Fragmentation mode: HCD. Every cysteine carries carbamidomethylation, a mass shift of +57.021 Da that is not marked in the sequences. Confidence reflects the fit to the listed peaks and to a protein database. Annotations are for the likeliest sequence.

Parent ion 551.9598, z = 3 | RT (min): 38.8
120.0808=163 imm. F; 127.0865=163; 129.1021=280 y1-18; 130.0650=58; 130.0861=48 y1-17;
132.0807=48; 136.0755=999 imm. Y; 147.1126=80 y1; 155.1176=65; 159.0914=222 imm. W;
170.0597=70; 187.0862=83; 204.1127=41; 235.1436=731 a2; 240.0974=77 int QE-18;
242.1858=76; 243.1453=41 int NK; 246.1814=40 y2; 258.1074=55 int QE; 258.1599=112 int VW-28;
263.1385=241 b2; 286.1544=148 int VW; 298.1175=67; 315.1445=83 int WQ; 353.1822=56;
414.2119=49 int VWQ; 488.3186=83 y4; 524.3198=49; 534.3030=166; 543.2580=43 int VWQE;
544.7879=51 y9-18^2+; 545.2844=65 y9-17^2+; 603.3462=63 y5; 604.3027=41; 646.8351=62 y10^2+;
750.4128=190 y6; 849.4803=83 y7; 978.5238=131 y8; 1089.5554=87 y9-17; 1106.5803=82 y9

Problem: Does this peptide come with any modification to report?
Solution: None.

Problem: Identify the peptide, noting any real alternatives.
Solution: YVVWQEVFDNKVK (confident, 99%)

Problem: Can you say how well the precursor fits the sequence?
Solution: Error in ppm: +0.8 (calculated m/z 551.9594).

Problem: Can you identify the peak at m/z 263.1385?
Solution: m/z 263.1385 represents b2, namely the first 2 residues (YV), charge 1+.

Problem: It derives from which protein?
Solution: Beta-hexosaminidase subunit alpha (HEXA, P06865), residues 370 to 382.

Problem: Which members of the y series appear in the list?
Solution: y1, y2, y4, y5, y6, y7, y8, y9 and y10.